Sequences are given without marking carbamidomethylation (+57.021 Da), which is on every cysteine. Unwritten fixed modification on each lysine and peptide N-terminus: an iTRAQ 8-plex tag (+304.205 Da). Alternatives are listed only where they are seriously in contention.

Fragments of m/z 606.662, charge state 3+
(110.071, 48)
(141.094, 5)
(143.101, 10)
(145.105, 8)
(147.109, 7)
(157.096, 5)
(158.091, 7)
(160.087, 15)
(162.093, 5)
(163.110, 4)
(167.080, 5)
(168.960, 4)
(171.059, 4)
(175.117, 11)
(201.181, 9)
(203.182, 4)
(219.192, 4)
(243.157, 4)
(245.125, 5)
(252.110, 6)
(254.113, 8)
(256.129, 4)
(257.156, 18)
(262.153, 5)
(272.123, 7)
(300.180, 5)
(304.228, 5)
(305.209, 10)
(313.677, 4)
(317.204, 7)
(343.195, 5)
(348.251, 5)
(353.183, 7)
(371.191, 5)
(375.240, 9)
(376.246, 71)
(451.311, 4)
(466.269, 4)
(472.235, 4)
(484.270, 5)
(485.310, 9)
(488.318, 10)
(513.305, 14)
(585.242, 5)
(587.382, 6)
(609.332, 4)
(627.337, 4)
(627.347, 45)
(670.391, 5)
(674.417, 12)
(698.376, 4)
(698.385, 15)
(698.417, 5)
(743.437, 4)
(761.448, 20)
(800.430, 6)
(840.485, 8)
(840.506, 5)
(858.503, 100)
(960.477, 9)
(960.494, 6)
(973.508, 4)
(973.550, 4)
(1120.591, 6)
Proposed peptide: AHNAFDPSSVLLSR
How sure: near certain, 99%
Could also be: none in contention
PTMs: only the fixed ones; Calculated monoisotopic mass: 1816.9739 Da; Cleavages seen: 11 of 13; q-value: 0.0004; Protein: Lysosomal Pro-X carboxypeptidase (Prcp, Q7TMR0); Position in protein: 459-472; Order not shown by the fragments: F5-D6
Matched peaks:
m/z 175.117: y1
m/z 262.153: y2
m/z 488.318: y4
m/z 587.382: y5
m/z 674.417: y6
m/z 761.448: y7
m/z 858.503: y8
m/z 1120.591: y10
m/z 376.246: b1
m/z 513.305: b2
m/z 257.156: b2^2
m/z 627.347: b3
m/z 698.385: b4
m/z 960.477: b6
m/z 158.091: y1-17
m/z 245.125: y2-17
m/z 743.437: y7-18
m/z 840.485: y8-18
m/z 609.332: b3-18
m/z 472.235: b6-17^2
m/z 348.251: a1
m/z 485.310: a2
m/z 670.391: a4
m/z 254.113: internal-PSS-18
m/z 272.123: internal-PSS
m/z 371.191: internal-PSSV
m/z 484.270: internal-PSSVL
m/z 110.071: imm(H)
m/z 305.209: tag ion

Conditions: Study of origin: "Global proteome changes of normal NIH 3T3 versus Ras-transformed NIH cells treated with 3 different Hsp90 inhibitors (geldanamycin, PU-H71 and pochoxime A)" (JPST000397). Biological source: Mus musculus. Experimental condition: material: cultured fibroblast cells; time: 24 h treatment; medium: DMEM with 10% fetal bovine serum; mixed in run: normal NIH-3T3 and Ras-transformed NIH-3T3 cells treated with vehicle (DMSO), geldanamycin, PU-H71 or pochoxime A. Cleaved with trypsin. The mass spectrometer used for acquisition was TripleTOF 5600.